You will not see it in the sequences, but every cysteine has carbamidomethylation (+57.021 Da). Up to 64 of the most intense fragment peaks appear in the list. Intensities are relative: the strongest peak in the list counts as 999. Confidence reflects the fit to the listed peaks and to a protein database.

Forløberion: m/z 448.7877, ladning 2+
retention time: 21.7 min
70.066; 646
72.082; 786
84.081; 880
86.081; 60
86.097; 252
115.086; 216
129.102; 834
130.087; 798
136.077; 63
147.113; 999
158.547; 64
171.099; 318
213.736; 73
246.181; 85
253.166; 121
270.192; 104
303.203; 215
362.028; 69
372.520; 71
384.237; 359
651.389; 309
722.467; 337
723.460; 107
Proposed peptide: IRNPIGVK, probability 99%
Molecular formula: C40H73N13O10
Theoretical neutral mass: 895.5603 Da
Intensity explained: 82%
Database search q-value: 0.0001
Order not shown by the fragments: I1-R2, P4-I5
Peak annotations:
147.113: y1
246.181: y2
303.203: y3
270.192: b2
384.237: b3
651.389: b6
129.102: y1-18
130.087: y1-17
253.166: b2-17
70.066: immonium P
72.082: immonium V
84.081: immonium K-17
86.097: immonium L/I

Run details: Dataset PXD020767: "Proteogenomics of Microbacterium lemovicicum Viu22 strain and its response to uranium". Organism(s): Microbacterium sp. LEw-1055. Conditions of this sample: strain: Viu22. Enzymatic digestion was performed using trypsin. The data come from Q Exactive HF.